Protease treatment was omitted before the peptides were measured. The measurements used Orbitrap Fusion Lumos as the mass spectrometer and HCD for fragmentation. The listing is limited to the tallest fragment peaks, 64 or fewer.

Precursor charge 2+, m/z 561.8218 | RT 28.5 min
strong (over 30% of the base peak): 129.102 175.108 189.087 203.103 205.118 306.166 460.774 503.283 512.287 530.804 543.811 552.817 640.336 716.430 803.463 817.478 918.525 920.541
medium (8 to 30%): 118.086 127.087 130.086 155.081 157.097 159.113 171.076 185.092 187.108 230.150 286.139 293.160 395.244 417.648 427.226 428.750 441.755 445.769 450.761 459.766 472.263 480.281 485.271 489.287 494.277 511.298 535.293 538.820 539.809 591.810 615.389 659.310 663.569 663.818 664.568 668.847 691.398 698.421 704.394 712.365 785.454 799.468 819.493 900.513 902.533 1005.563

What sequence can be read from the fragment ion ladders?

A neutral mass of 1121.629 Da follows from the precursor at m/z 561.8218 with charge 2+.

The y-ion series, read from the C-terminus, with a start of 19.018 (water plus a proton):
y1 118.086: +99.068 = V
y2 205.118: +87.032 = S
y3 306.166: +101.048 = T
y 691.398: +385.232 = an unread stretch
y 819.493: +128.095 = K
y 920.541: +101.048 = T
Subtracting the last y ion from MH+: 202.10 = a gap that fits A + M, or C + V, or T + T (order open)

Stepping through the b ions from the N-terminus, beginning from a proton (1.007):
b2 203.103: +202.096 = a gap that fits A + M, or C + V, or T + T (order open)
b 704.394: +501.291 = an unread stretch
b 817.478: +113.084 = L/I
b 918.525: +101.047 = T
b 1005.563: +87.038 = S
Mass difference, last b ion to MH+ minus H2O: 99.06 = V

Given the precursor mass, the b ion at 704.394 and the y ion at 691.398 break bonds that are 272.15 apart: an unread stretch

So far the sequence reads [202.096 Da]TK[272.15 Da]LTSV, with masses in place of the unread parts. L is written for L/I.

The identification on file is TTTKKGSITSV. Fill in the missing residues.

202.096 = TT (calculated 202.095)
272.15 = KGS (calculated 272.148)
The whole peptide comes to 1121.629 Da, against 1121.629 measured.

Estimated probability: 99%
Ions assigned: y1+ 118.086, int(TS-H2O) 171.076, a2+ 175.108, b2-H2O+ 185.092, y2-H2O+ 187.108, int(TS) 189.087, b2+ 203.103, y2+ 205.118, int(TK) 230.150, b3-H2O+ 286.139, y3+ 306.166, b9-H2O++ 450.761, b9++ 459.766, y9++ 460.774, b10-H2O++ 494.277, b10++ 503.283, y10++ 511.298, precursor-H2O++ 552.817, y7+ 691.398, b7+ 704.394, b8-H2O+ 799.468, b8+ 817.478, y8+ 819.493, b9-H2O+ 900.513, y9-H2O+ 902.533, b9+ 918.525, y9+ 920.541, b10+ 1005.563